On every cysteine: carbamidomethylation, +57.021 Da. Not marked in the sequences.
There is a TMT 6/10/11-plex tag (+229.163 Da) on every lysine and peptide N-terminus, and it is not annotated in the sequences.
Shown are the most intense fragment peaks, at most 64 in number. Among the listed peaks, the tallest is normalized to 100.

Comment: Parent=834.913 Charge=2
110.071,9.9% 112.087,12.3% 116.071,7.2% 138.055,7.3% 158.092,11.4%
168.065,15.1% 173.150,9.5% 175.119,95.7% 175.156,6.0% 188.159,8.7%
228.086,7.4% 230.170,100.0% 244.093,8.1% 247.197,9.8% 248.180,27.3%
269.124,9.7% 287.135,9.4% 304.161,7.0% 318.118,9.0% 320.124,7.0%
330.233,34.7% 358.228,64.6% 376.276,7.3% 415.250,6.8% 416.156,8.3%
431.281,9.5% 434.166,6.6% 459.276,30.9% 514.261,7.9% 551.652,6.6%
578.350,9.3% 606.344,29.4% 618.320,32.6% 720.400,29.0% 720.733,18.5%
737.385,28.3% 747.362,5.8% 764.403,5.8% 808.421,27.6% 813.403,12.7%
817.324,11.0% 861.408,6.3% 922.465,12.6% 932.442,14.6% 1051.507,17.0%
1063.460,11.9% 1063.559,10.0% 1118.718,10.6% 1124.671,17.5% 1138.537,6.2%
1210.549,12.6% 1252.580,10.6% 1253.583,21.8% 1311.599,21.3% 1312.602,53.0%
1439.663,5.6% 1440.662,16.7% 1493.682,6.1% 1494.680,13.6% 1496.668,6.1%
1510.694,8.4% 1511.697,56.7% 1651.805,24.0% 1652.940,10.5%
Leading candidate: QTFMANESNIER (0.99)
Mods: only the fixed ones
Matched intensity: 55%
Bond coverage: 11 of 11
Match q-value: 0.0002
Protein's organism: Staphylococcus aureus
Measured neutral mass: 1667.811 Da
Explained peaks:
tag ion	230.17
y1	175.12
b1	358.23
a1	330.23
y5	618.32
b2	459.28
b3	606.34
b4	737.39
b5	808.42
y11	1311.60
b7	1051.51
y8	932.44
b6	922.47
y10	1210.55
R-NH3 immonium	112.09
y1-NH3	158.09
b9	1252.58
a2	431.28
y2-NH3	287.14
a3	578.35
int. NE	244.09
y4-NH3	514.26
y2	304.16
y7	861.41
b8	1138.54
y6	747.36

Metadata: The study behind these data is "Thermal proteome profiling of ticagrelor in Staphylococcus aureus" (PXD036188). The sample derives from Staphylococcus aureus. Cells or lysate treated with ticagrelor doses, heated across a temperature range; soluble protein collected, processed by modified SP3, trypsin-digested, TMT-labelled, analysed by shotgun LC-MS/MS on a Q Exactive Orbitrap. Recorded for this sample: tmt mix: ticagrelor doses and temperatures (2D thermal proteome profiling). Peptides were produced with trypsin as the protease. What were the spectra measured on? Q Exactive.